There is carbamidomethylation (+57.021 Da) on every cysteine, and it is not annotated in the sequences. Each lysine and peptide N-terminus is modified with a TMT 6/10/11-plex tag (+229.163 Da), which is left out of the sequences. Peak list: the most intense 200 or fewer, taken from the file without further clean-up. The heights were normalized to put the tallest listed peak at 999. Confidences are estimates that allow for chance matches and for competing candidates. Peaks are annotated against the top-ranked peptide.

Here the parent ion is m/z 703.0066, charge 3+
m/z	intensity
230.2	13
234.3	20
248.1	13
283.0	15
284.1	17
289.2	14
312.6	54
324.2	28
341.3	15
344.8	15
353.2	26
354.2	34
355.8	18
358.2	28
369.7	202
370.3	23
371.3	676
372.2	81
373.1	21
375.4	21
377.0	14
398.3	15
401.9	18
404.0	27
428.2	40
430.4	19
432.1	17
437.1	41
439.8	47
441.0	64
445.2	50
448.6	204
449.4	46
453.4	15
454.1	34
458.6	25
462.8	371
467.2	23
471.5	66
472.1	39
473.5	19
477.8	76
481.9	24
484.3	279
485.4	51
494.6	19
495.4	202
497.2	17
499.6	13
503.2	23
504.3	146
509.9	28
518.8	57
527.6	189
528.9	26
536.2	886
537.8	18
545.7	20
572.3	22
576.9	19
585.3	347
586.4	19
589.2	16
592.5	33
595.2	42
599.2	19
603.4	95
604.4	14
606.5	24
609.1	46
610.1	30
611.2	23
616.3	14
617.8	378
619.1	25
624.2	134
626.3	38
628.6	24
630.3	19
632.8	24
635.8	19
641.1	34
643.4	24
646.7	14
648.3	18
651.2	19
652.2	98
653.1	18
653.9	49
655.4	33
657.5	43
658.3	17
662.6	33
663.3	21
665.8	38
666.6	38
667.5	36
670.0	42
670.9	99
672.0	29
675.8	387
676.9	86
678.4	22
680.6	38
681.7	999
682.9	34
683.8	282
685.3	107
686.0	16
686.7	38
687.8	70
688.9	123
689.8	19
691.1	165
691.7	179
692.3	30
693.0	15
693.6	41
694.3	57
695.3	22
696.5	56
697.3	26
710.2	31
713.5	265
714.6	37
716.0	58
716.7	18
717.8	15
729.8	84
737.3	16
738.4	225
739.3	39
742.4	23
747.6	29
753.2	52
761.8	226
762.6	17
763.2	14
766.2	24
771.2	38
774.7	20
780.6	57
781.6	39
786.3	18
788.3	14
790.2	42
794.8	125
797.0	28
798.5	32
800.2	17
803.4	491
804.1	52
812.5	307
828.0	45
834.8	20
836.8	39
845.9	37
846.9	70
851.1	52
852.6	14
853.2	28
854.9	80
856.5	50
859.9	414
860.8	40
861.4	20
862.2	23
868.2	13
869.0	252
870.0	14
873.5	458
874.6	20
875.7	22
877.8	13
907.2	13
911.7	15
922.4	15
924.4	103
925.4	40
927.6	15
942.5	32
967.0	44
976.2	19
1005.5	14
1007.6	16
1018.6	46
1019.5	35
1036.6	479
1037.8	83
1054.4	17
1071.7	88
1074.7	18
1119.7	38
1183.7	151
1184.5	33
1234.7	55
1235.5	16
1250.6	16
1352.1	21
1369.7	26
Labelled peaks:
ion	m/z
y(3)	371.3
y(4)	484.3
y(5)	585.3
y(6)	713.5
y(7)	873.5
y(8)	1036.6
y(8)++	518.8
y(9)	1183.7
y(10)	1369.7
y(10)++	685.3
y(11)++	742.4
b(1)	358.2
b(2)	495.4
b(3)	624.2
b(4)	738.4
b(4)++	369.7
b(5)	924.4
b(5)++	462.8
b(6)	1071.7
b(6)++	536.2
b(7)	1234.7
b(7)++	617.8
b(9)++	761.8
b(10)++	812.5
b(11)++	869.0
b(8)-H2O++	688.9
b(10)-H2O++	803.4
b(11)-H2O++	859.9
y(3) 13C	372.2
y(4) 13C	485.4
y(5) 13C	586.4
y(6) 13C	714.6
b(4) 13C	739.3
y(7) 13C	874.6
b(5) 13C	925.4
y(9) 13C	1184.5
b(7) 13C	1235.5
Proposed peptides:
* QHENWM[+15.9949]YCQTLPVR (prob. 99%)
PTMs: oxidation on M6
Molecular formula: C89[13C]4H140N25[15N]O26S2
Calculated mass: 2105.9978 Da
Mass error: +0.1 ppm
Share of listed intensity explained: 51%
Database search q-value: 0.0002
Neutral mass: 2105.998 Da
Stretches of unproven order: P12-R14

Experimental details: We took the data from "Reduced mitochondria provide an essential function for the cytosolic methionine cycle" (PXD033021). Source organism: Paratrimastix pyriformis. Experimental condition: material: cells; tmt channels: differential centrifugation subcellular fractions (LOPIT). Proteins were cut into peptides with trypsin. Mass spectrometer: Orbitrap Fusion. Fragmentation method: CID. Fragment tolerance: 0.5 m/z.